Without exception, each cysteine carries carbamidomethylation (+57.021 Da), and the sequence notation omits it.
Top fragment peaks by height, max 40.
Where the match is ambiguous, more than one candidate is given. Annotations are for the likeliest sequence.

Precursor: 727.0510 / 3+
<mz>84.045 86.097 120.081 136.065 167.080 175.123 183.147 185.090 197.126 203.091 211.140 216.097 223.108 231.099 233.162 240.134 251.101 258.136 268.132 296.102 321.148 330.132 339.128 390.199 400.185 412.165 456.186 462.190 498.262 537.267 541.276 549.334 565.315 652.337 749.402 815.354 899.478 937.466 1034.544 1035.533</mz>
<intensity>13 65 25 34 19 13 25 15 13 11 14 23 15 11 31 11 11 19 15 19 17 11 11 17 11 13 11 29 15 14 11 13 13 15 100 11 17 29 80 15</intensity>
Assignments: {"y1": 175.123, "y4": 565.315, "y5": 652.337, "y6": 749.402, "y8": 937.466, "y9": 1034.544, "a2": 233.162, "int(PS-H2O)": 167.080, "int(PS)": 185.090, "int(SQ)": 216.097, "int(SY-CO)": 223.108, "int(SY)": 251.101, "Imm-Q-NH3": 84.045, "Imm-L/I": 86.097, "Imm-F": 120.081, "y9+i": 1035.533}
ID: LFSQLTGSTPLPSTPSYNIR, probability 0.90
Elemental formula: C98H155N25O31 | Calculated mass: 2178.1321 Da | Cleavages seen: 6 of 19 | Precursor neutral mass: 2178.131 Da

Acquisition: Enzyme used for proteolysis: trypsin.